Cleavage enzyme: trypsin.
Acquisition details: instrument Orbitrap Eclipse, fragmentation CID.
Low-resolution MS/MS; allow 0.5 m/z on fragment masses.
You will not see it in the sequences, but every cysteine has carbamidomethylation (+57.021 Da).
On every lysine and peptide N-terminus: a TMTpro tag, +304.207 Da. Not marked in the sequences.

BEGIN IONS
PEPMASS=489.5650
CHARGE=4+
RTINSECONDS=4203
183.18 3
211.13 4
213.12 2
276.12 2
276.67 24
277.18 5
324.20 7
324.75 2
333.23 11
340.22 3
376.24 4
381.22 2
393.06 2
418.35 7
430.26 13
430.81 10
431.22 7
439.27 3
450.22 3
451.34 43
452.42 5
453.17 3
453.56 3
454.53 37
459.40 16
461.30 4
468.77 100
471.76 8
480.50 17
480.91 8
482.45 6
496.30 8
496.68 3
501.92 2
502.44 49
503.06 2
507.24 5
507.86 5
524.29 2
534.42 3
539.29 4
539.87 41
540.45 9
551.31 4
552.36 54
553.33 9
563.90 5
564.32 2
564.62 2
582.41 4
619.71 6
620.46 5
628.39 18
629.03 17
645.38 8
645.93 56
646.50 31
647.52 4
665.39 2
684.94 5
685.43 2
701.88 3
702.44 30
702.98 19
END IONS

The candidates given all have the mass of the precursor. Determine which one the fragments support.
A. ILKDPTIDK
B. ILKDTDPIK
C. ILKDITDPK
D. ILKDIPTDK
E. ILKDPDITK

Choice E, ILKDPDITK. Tally of matched b and y ions: 7 for A, 8 for B, 7 for C, 7 for D and 12 for E.

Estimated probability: 0.99
Fragment assignments:
- 451.34: y1
- 552.36: y2
- 276.67: y2²⁺
- 333.23: y3²⁺
- 439.27: y5²⁺
- 418.35: b1
- 539.87: b4²⁺
- 645.93: b6²⁺
- 702.44: b7²⁺
- 430.26: y5-H2O²⁺
- 452.42: y1 iso1
- 553.33: y2 iso1